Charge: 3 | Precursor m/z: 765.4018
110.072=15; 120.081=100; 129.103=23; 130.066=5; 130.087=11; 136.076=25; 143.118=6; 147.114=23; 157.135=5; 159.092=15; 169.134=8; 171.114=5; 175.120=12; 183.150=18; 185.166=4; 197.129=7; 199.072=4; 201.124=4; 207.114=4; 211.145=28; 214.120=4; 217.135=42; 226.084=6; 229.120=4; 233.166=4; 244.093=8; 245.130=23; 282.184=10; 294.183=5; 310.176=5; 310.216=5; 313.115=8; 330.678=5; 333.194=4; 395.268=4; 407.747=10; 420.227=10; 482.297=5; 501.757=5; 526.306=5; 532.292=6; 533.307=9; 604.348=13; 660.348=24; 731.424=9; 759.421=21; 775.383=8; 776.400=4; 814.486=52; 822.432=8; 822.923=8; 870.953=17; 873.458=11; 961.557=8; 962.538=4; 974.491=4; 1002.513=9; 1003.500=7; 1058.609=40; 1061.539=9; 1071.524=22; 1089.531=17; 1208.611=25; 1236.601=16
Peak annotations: y1+ (147.114), y2+ (333.194), y3+ (420.227), y4+ (533.307), y5+ (604.348), y7+ (814.486), y7++ (407.747), y8+ (961.557), y9+ (1058.609), b4+ (532.292), b5+ (660.348), b5++ (330.678), b6+ (759.421), b7+ (873.458), b8+ (1002.513), b8++ (501.757), b9+ (1089.531), b10+ (1236.601), y1-H2O+ (129.103), y1-NH3+ (130.087), b9-H2O+ (1071.524), a6+ (731.424), a9+ (1061.539), a10+ (1208.611), internal-PI-CO (183.150), internal-LS (201.124), internal-PI (211.145), internal-VN (214.120), internal-FP-CO (217.135), internal-NE-H2O (226.084), internal-NE (244.093), internal-FP (245.130), internal-PIA (282.184), internal-PIAL (395.268), internal-PIALS (482.297), internal-PFPIA (526.306), imm. F (120.081), imm. W (159.092)
Likeliest peptide: VREFQVNESFPFPIALSWK
Confidence: confident
PTMs: none; Chemical formula: C110H160N26O28; Theoretical neutral mass: 2293.1895 Da; Precursor mass error: -2.6 ppm; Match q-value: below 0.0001; Neutral mass: 2293.184 Da; Order not shown by the fragments: V1-F4, P13-I14

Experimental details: Digested with trypsin. Note that fragmentation was by HCD.